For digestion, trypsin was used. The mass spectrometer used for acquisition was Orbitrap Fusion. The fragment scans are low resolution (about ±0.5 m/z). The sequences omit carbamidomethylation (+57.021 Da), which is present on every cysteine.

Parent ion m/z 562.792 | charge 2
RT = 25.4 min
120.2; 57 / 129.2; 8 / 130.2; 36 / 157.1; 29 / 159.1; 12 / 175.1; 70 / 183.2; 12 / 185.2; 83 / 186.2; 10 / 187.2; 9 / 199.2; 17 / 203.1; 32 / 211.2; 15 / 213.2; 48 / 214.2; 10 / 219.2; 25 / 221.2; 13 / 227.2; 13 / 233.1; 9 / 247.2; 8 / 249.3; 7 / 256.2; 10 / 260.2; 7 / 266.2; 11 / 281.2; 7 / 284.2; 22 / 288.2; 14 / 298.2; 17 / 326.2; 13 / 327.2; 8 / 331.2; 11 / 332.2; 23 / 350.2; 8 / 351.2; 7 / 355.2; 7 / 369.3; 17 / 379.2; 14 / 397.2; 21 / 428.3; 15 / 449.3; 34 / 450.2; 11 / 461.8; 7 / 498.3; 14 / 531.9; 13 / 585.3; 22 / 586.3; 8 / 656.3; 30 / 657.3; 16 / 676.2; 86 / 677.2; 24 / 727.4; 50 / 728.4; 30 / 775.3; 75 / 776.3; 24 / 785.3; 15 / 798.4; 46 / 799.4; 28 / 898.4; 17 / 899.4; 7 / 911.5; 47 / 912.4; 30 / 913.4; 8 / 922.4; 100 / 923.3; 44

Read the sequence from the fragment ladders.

Precursor m/z 562.792, charge 2+, neutral mass 1123.569 Da.

Reading the y ions from the C-terminus, with water plus a proton (19.018) as the start:
y1 175.1: +156.1 = R
y2 288.2: +113.1 = L/I
y(n) 676.2: +388.0 = residues not identified by this step
y(n) 775.3: +99.1 = V
y(n) 922.4: +147.1 = F
Gap from the last y ion to MH+: 202.2 = a gap that may be A + M, or D + S, or T + T (this step gives no order)

b ladder (N-terminus first), start = proton (1.007):
b2 203.1: +202.1 = a gap that may be A + M, or D + S, or T + T (this step gives no order)
b3 350.2: +147.1 = F
b4 449.3: +99.1 = V

What the steps support is (202.1 Da)FV(388.0 Da)LR; they leave the rest open. Read L as L or I.

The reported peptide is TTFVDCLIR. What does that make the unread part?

202.1 Da is TT, whose residues add up to 202.095.
388.0 Da is DC[Carbamidomethyl]L, whose residues add up to 388.142.
Calculated mass 1123.570 Da; observed 1123.569 Da.

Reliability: almost certain
Assignments:
mz,ion
120.2,immonium F
157.1,y1-H2O
175.1,y1
185.2,b2-H2O
203.1,b2
281.2,y4²⁺
288.2,y2
332.2,b3-H2O
350.2,b3
449.3,b4
450.2,b4 M+1
461.8,y7²⁺
676.2,y5
677.2,y5 M+1
775.3,y6
776.3,y6 M+1
922.4,y7
923.3,y7 M+1